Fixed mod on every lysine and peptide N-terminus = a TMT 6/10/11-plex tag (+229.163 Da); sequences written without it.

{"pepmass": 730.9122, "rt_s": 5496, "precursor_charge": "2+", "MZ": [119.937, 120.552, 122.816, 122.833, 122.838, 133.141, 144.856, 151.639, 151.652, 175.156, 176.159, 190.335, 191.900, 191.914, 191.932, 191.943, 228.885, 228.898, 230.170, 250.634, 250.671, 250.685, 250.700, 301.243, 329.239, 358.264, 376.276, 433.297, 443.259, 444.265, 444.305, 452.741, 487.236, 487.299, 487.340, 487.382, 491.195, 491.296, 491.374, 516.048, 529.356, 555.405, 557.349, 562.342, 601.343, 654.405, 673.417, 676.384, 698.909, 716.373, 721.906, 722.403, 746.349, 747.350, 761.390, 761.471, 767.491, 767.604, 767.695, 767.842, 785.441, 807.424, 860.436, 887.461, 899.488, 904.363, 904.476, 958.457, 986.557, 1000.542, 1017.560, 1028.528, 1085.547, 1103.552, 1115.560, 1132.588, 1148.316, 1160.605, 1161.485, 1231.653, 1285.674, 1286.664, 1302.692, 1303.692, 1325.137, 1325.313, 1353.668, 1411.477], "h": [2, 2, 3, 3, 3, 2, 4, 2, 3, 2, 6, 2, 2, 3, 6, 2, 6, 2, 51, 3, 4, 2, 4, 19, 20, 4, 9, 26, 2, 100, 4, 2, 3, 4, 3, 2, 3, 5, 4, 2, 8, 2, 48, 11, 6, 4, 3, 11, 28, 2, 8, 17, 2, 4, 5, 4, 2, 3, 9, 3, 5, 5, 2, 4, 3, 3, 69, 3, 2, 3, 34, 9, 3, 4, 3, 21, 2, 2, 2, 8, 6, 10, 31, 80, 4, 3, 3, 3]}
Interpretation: VDLPMNEGK
Confidence: firm
Molecular formula: C58[13C]8H111N13[15N]2O19S | Calculated monoisotopic mass: 1459.8110 Da | Error: -0.8 ppm | Intensity explained: 59% | Backbone bonds with an ion: 8 of 8 | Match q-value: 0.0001 | Measured neutral mass: 1459.810 Da
Peak annotations: 444.265 [b2], 904.476 [y6], 230.170 [intact tag], 557.349 [b3], 1017.560 [y7], 433.297 [y2], 1132.588 [y8], 329.239 [b1], 301.243 [a1], 722.403 [precursor-NH3^2+], 676.384 [y4], 562.342 [y3], 1028.528 [b7], 376.276 [y1], 529.356 [a3], 721.906 [precursor-H2O^2+], 807.424 [y5], 785.441 [b5], 654.405 [b4], 358.264 [y1-H2O], 899.488 [b6], 1085.547 [b8], 1000.542 [y7-NH3], 1115.560 [y8-NH3], 452.741 [y6^2+]

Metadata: The biological material was derived from Lacticaseibacillus rhamnosus. The study compares the proteomes of naturally secreted extracellular vesicles (EVs) and artificially generated cell-derived vesicles (CDVs) from a water kefir isolate of Lactobacillus rhamnosus. The vesicle types were also compared in antioxidant and anti-inflammatory cell assays. Six samples were TMT 6-plex labelled and pooled into one LC-MS/MS run. Recorded for this sample: strain: BS-Pro-8 (KCTC 15876BP); material: bacterial vesicles (extracellular vesicles and cell-derived vesicles, pooled); method: TMT 6-plex, nano-LC C18, Orbitrap Exploris 480; tmt channels: extracellular vesicles and cell-derived vesicles. Digestion enzyme: trypsin. Fragmentation was done with HCD.